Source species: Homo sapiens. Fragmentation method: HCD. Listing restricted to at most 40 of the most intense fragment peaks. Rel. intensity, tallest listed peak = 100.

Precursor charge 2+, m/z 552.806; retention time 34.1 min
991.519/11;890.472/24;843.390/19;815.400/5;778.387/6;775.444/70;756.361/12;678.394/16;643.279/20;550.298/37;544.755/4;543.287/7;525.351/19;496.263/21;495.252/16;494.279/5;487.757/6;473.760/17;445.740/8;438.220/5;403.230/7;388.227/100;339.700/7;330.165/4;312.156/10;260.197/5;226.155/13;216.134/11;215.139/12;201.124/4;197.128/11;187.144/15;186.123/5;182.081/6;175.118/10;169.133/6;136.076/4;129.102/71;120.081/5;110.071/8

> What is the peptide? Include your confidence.
LTDPKFVER
Reliability: very high, 99%

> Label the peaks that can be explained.
120.081 immonium F
175.118 y1
187.144 a2
197.128 b2-H2O
215.139 b2
226.155 internal-PK
312.156 b3-H2O
330.165 b3
339.700 y5++
388.227 y6++
403.230 y3
445.740 y7++
496.263 y8++
550.298 y4
678.394 y5
775.444 y6
890.472 y7
991.519 y8